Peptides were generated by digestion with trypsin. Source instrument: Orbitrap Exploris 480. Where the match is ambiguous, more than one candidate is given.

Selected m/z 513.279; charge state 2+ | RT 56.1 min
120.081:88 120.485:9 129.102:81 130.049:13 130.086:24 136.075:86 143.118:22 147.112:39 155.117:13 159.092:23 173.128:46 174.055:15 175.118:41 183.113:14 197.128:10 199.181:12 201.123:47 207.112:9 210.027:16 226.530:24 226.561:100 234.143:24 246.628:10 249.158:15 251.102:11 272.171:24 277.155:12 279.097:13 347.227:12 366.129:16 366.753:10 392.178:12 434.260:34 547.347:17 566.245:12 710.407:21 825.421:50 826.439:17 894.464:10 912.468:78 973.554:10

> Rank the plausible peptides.
- LSDYLSLSK (0.99)

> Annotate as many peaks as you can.
136.075: Imm-Y, 129.102: y1-H2O, 912.468: y8, 825.421: y7, 201.123: b2, 173.128: a2, 147.112: y1, 434.260: y4, 130.086: y1-NH3, 234.143: y2, 710.407: y6, 547.347: y5, 366.129: int(SDY), 249.158: int(YL-CO), 183.113: b2-H2O, 279.097: int(DY), 347.227: y3, 277.155: int(YL), 392.178: int(DYL), 251.102: int(DY-CO), 894.464: y8-H2O